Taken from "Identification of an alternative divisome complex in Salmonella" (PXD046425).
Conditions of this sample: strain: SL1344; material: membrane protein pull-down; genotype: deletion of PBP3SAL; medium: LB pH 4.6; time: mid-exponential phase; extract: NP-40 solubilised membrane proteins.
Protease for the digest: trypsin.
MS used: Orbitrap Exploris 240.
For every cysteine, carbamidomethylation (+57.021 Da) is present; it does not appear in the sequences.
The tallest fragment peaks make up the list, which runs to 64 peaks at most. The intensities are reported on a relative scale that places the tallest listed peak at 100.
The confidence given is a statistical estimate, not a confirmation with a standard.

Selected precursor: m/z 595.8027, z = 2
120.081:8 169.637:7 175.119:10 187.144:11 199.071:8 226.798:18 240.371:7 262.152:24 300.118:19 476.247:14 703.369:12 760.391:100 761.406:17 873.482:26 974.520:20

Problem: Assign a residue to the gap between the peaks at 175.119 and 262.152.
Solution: gap=87.033; residue=serine (S); residue mass=87.032

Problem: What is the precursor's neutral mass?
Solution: 1189.591 Da, found by subtracting 1.00728 from the m/z and multiplying the difference by 2.

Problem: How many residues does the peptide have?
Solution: It has 11 residues.

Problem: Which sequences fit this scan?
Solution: ESTIGNIVDSR
Confidence: 0.99

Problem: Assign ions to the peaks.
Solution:
mz,ion
175.12,y1
262.15,y2
476.25,y4
703.37,y6
760.39,y7
873.48,y8
974.52,y9
199.07,b2-H2O
300.12,b3-H2O

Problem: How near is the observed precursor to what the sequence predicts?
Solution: The computed m/z is 595.8042; the error is therefore -2.5 ppm.